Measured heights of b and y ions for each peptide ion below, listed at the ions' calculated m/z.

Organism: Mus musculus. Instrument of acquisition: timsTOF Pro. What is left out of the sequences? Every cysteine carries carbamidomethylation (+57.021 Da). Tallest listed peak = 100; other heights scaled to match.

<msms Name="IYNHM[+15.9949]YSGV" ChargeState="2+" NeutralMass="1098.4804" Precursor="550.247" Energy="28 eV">
<MZ>528.257 675.292 709.297 823.340 838.355 925.387 982.409 986.404</MZ>
<I>57 100 29 76 92 80 46 71</I>
<ion>"b4+" "b5+" "y6+" "y7+" "b6+" "b7+" "b8+" "y8+"</ion>
</msms>

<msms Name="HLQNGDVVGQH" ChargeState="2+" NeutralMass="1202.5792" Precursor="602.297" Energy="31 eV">
<MZ>341.157 379.209 440.225 493.252 539.294 654.321 665.300 711.342 764.369 825.385 863.437 920.458 953.444 1048.517 1066.528</MZ>
<I>47 66 54 53 100 34 44 66 72 57 47 27 44 81 54</I>
<ion>"y3+" "b3+" "y4+" "b4+" "y5+" "y6+" "b6+" "y7+" "b7+" "y8+" "b8+" "b9+" "y9+" "b10+" "y10+"</ion>
</msms>

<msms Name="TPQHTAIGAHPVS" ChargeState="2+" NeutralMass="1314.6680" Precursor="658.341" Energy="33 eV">
<MZ>302.171 327.166 439.230 464.225 510.267 565.273 567.289 636.310 680.373 749.394 751.410 806.416 852.457 877.453 989.516 1014.512</MZ>
<I>77 82 11 51 36 60 100 59 57 68 75 87 64 72 44 85</I>
<ion>"y3+" "b3+" "y4+" "b4+" "y5+" "b5+" "y6+" "b6+" "y7+" "b7+" "y8+" "b8+" "y9+" "b9+" "y10+" "b10+"</ion>
</msms>

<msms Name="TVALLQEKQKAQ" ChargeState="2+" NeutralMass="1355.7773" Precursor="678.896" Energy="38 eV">
<MZ>346.208 385.245 474.267 498.329 602.362 626.387 731.405 755.430 859.463 883.525 972.547 1011.583 1085.631</MZ>
<I>53 72 100 23 48 48 46 36 37 94 46 23 31</I>
<ion>"y3+" "b4+" "y4+" "b5+" "y5+" "b6+" "y6+" "b7+" "y7+" "b8+" "y8+" "b9+" "y9+"</ion>
</msms>

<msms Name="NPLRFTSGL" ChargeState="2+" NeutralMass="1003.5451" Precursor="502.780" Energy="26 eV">
<MZ>325.187 377.203 481.288 524.271 628.357 680.373 729.404 793.457 816.436 873.458 890.509</MZ>
<I>89 52 33 15 53 44 85 100 54 37 31</I>
<ion>"b3+" "y4+" "b4+" "y5+" "b5+" "y6+" "b6+" "y7+" "b7+" "b8+" "y8+"</ion>
</msms>

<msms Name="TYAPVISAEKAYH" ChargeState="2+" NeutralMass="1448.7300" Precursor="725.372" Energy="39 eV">
<MZ>336.155 390.177 433.208 518.272 532.277 645.361 647.315 718.352 805.384 918.468 1017.536</MZ>
<I>81 77 78 52 77 92 68 65 38 100 14</I>
<ion>"b3+" "y3+" "b4+" "y4+" "b5+" "b6+" "y5+" "y6+" "y7+" "y8+" "y9+"</ion>
</msms>

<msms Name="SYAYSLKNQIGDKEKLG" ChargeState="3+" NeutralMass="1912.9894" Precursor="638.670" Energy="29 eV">
<MZ>322.140 446.261 528.261 572.235 574.356 615.346 671.888 715.404 746.404 796.936 832.454 927.457 1055.516</MZ>
<I>10 46 34 61 61 11 76 72 100 43 71 32 9</I>
<ion>"b3+" "y4+" "b9++" "b5+" "y5+" "y11++" "y12++" "y13++" "y7+" "y14++" "y15++" "b8+" "b9+"</ion>
</msms>

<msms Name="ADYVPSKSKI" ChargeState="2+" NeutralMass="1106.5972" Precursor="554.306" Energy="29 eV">
<MZ>347.229 350.135 449.203 475.324 562.356 633.288 659.409 758.477 848.415 921.540 976.510</MZ>
<I>19 41 19 34 29 13 100 20 26 16 34</I>
<ion>"y3+" "b3+" "b4+" "y4+" "y5+" "b6+" "y6+" "y7+" "b8+" "y8+" "b9+"</ion>
</msms>

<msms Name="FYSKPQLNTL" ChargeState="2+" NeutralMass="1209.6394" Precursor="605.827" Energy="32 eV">
<MZ>311.139 398.171 623.319 685.388 813.483 864.461 900.515 978.504 1063.578</MZ>
<I>77 77 83 53 65 39 88 92 100</I>
<ion>"b2+" "b3+" "b5+" "y6+" "y7+" "b7+" "y8+" "b8+" "y9+"</ion>
</msms>